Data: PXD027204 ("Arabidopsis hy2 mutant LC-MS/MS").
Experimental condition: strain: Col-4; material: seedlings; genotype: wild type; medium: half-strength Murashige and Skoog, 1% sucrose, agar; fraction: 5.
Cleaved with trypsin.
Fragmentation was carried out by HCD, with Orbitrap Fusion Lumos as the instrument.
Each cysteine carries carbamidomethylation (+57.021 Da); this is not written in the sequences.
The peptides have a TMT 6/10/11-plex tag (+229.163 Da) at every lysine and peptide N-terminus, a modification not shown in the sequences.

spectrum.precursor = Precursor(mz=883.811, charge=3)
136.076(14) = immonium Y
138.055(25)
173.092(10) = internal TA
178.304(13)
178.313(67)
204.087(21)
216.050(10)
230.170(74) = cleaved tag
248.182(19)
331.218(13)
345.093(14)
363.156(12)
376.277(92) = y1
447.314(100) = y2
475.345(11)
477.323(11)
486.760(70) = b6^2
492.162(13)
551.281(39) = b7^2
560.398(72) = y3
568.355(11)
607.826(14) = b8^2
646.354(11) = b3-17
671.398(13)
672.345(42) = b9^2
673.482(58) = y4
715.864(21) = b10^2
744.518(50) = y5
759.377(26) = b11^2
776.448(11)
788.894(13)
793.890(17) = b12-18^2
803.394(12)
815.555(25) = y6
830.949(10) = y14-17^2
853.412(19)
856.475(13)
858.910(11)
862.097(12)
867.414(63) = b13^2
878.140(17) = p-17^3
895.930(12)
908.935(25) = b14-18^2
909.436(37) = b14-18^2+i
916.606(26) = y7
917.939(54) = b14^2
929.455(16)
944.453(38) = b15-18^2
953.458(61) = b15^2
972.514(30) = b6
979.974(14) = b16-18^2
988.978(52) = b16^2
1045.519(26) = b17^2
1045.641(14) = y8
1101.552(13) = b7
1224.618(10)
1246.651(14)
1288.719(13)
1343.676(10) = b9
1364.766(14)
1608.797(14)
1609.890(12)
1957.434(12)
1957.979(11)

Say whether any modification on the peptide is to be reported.
Nope.

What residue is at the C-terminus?
The residue is lysine (K).

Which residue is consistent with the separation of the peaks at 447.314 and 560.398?
Measured gap 113.084 versus residue mass 113.084: a match to leucine or isoleucine (L/I).

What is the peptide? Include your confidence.
NRYPPDEIESSSETAALIAK
Confidence in the match: 99%

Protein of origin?
Btz domain-containing protein (C24_LOCUS1577, A0A5S9UHV7), residues 407 to 426; the same sequence is also encoded elsewhere (other genes: 6).

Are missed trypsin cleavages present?
The chain stayed uncut after R2, which makes 1.